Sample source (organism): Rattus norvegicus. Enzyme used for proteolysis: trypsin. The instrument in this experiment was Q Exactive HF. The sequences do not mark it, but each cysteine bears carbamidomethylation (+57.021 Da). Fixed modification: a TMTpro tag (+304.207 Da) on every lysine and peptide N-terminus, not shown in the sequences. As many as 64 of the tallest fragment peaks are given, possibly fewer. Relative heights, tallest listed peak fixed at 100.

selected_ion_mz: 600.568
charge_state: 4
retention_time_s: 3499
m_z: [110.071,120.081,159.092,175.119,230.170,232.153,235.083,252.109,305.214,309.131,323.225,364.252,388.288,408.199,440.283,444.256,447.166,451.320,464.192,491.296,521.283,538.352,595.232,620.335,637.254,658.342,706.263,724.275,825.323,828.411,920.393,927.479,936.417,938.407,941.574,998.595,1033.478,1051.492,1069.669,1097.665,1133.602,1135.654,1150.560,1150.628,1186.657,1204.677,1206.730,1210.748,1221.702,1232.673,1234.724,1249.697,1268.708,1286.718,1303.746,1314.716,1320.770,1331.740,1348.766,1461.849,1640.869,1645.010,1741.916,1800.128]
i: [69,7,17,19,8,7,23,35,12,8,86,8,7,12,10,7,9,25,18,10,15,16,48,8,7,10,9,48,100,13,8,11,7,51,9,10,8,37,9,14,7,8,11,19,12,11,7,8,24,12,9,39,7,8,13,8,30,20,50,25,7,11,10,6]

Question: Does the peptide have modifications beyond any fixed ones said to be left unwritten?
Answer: Negative.

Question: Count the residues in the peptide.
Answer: 18 amino acid residues.

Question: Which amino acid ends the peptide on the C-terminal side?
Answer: Arginine, symbol R.

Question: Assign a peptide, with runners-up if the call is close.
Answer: NHGVLHTSVVLLTEMCER, probability 0.99

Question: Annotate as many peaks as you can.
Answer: immonium H (110.071) | y1 (175.119) | cleaved tag (305.214) | y3-NH3 (447.166) | y3 (464.192) | y4 (595.232) | y5-H2O (706.263) | y5 (724.275) | y6 (825.323) | y7-H2O (920.393) | y7 (938.407) | y8-H2O (1033.478) | y8 (1051.492) | b8-NH3 (1133.602) | y9 (1150.560) | b8 (1150.628) | a9 (1221.702) | b9-NH3 (1232.673) | b9 (1249.697) | a10 (1320.770) | b10-NH3 (1331.740) | b10 (1348.766) | b11 (1461.849)

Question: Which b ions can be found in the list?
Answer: b8, b9, b10 and b11.